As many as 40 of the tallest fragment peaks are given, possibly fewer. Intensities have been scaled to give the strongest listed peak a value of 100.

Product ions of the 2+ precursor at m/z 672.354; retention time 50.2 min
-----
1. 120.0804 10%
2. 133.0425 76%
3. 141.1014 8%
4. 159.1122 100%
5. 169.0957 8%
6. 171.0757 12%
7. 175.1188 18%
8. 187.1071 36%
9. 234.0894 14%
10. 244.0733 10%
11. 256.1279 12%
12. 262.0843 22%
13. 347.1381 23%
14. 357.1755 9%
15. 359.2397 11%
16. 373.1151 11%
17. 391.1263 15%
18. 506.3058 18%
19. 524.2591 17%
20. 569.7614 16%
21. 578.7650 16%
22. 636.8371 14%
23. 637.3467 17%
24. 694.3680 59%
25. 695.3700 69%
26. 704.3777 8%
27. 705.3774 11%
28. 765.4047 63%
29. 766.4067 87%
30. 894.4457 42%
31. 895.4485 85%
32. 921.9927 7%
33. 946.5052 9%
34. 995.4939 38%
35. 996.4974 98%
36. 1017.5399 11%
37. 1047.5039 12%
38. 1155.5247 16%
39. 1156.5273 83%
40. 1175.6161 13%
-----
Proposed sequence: APSAADLSEIEIK
Confidence: 0.90
Mods: none | Theoretical neutral mass: 1342.6980 Da | Matched intensity: 6% | Bond coverage: 5 of 12 | Source protein: Isoform 2 of SH3 domain-containing kinase-binding protein 1 (SH3KBP1, Q96B97-2) | Measured neutral mass: 1342.693 Da
Annotation: 946.51: y8, 1017.54: y9, 1175.62: y11, 636.84: y12²⁺, 169.10: b2, 256.13: b3, 141.10: a2

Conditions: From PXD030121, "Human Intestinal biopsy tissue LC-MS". The sample was obtained from Homo sapiens. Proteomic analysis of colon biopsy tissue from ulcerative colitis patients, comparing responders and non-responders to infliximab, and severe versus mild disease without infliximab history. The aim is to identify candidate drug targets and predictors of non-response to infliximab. Conditions of this sample: material: colon biopsy tissue; clinical group: severe ulcerative colitis; treatment: none (no infliximab history). Cleavage enzyme: trypsin. The mass spectrometer used was Orbitrap Exploris 480, with HCD as the fragmentation method.